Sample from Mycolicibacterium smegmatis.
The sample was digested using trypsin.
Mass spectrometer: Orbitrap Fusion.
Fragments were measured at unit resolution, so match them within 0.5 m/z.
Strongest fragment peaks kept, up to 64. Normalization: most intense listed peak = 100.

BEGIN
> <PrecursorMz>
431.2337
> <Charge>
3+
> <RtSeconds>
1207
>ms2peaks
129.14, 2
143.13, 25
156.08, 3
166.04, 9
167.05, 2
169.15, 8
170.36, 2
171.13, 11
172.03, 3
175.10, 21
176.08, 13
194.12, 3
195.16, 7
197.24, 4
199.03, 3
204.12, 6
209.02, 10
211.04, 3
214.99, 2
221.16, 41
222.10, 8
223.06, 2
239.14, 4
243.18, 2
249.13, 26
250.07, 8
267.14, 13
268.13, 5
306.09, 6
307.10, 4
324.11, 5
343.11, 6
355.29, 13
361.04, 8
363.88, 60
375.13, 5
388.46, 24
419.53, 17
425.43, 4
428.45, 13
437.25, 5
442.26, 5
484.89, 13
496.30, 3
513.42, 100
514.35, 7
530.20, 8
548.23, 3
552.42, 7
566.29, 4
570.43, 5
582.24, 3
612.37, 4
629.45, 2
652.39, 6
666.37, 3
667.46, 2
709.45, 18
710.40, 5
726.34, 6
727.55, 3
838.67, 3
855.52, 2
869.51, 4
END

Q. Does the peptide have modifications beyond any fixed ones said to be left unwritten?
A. No reportable modification.

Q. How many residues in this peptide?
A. Residues: 11.

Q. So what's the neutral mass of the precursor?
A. 1290.679 Da, obtained as 3 × (m/z − 1.00728).

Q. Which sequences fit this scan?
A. EHGIEPVAQRR (near certain, 99%)

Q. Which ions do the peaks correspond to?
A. 175.10: y1 | 166.04: y2++ | 530.20: y4 | 629.45: y5 | 726.34: y6 | 363.88: y6++ | 855.52: y7 | 428.45: y7++ | 484.89: y8++ | 513.42: y9++ | 388.46: y10+++ | 267.14: b2 | 324.11: b3 | 437.25: b4 | 566.29: b5 | 442.26: y3-NH3 | 709.45: y6-NH3 | 249.13: b2-H2O | 239.14: a2 | 710.40: y6-NH3 iso1

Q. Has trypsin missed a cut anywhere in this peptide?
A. Missed cleavage count: 1; located after R10.